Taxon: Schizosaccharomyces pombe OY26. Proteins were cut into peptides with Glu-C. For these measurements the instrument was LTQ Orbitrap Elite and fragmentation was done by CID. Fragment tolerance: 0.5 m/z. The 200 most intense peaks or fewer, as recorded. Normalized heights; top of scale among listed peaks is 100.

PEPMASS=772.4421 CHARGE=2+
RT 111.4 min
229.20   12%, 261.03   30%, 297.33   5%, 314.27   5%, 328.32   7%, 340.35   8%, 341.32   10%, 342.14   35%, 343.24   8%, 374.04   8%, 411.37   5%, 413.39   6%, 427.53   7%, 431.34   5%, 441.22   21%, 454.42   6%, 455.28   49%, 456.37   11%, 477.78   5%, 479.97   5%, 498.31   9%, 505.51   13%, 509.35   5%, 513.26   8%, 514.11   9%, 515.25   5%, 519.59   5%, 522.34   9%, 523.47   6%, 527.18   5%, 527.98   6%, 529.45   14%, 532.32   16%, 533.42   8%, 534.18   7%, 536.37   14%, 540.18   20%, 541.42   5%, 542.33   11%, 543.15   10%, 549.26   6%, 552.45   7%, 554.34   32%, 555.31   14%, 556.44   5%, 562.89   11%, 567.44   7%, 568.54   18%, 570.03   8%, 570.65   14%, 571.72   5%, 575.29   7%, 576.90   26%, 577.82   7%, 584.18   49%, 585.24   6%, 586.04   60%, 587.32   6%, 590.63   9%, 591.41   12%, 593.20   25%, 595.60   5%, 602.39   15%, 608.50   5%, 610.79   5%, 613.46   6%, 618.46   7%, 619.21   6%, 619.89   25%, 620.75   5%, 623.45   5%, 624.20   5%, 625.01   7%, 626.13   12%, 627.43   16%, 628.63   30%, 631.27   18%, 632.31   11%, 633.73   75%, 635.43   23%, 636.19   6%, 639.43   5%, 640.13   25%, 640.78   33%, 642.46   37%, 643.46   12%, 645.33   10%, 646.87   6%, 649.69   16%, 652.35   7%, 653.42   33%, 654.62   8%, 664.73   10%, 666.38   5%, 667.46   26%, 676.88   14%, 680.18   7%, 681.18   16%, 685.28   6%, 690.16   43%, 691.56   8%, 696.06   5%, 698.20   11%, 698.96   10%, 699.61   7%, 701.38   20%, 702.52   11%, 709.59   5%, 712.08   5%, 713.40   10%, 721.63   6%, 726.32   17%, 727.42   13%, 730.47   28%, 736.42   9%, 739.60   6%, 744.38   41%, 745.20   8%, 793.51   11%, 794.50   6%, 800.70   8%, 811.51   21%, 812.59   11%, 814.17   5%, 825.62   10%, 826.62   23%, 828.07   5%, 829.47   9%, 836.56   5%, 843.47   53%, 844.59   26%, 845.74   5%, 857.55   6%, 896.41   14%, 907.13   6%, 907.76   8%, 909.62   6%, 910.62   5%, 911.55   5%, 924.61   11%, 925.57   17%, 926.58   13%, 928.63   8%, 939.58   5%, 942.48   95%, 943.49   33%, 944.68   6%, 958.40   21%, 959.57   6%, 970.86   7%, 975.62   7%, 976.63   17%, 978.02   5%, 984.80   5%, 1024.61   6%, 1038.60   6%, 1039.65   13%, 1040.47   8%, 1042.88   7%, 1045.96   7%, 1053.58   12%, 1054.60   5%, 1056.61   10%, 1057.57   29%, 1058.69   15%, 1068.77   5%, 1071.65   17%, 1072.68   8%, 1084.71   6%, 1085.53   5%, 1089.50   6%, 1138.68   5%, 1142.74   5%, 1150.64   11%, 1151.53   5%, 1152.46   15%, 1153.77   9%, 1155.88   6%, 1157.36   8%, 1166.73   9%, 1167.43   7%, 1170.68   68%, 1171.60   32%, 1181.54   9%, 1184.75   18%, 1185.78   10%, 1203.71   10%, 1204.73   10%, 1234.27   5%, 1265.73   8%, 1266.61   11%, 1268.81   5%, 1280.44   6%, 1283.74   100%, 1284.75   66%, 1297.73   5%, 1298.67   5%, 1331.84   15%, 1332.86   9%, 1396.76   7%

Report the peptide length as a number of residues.
14 residues.

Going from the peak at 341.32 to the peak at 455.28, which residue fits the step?
The interval measures 113.96 and matches asparagine (N), residue mass 114.04.

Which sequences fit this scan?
{"VIKNMGTVVDLLIE": "99%"}

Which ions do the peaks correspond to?
261.03	y_2+
341.32	b_3+
455.28	b_4+
456.37	b_4+ 13C
586.04	b_11++
602.39	y_5+
642.46	b_12++
701.38	y_6+
702.52	y_6+ 13C
744.38	b_7+
745.20	b_7+ 13C
843.47	b_8+
844.59	b_8+ 13C
924.61	b_9-H2O+
942.48	b_9+
943.49	b_9+ 13C
958.40	y_9+
959.57	y_9+ 13C
1057.57	b_10+
1058.69	b_10+ 13C
1089.50	y_10+
1170.68	b_11+
1171.60	b_11+ 13C
1203.71	y_11+
1265.73	b_12-H2O+
1283.74	b_12+
1284.75	b_12+ 13C
1331.84	y_12+
1332.86	y_12+ 13C
1396.76	b_13+

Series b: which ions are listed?
b3, b4, b7, b8, b9, b10, b11, b12 and b13.

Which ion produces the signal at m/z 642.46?
The peak at m/z 642.46 is the ion b_12++, which here means the first 12 residues (VIKNMGTVVDLL), charge 2+.

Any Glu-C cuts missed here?
No site was missed.

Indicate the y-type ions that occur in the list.
y2, y5, y6, y9, y10, y11 and y12.